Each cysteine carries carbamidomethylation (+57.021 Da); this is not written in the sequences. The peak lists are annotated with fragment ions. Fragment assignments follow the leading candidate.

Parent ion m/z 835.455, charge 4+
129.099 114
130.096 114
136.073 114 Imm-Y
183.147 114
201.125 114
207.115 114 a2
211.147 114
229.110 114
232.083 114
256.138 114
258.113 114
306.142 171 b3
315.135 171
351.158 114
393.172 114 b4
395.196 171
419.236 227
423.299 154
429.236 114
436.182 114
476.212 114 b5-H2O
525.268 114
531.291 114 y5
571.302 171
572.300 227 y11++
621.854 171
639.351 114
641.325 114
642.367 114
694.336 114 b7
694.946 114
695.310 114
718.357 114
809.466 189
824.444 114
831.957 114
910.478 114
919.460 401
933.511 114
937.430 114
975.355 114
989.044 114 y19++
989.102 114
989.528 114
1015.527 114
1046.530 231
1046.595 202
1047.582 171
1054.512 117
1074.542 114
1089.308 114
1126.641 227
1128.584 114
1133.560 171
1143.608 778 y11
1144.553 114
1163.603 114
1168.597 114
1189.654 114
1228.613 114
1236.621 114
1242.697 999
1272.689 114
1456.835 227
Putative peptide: AYASTSIGGATGLIVSAYSIALKPPASFLEGVAR
Assignment confidence: uncertain, 60%
Observed mass: 3337.791 Da

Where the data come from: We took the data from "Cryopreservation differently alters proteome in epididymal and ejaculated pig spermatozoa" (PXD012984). Sample from Sus scrofa domesticus. Sperm pellets extracted in urea/thiourea/CHAPS buffer, cleaned by 1D SDS-PAGE, in-gel trypsin digestion; nanoLC C18 180 min gradient on TripleTOF 5600, data-dependent acquisition for the spectral library and SWATH for quantification. Sample details: material: spermatozoa. The proteins had been digested by trypsin. Instrument of acquisition: TripleTOF 5600.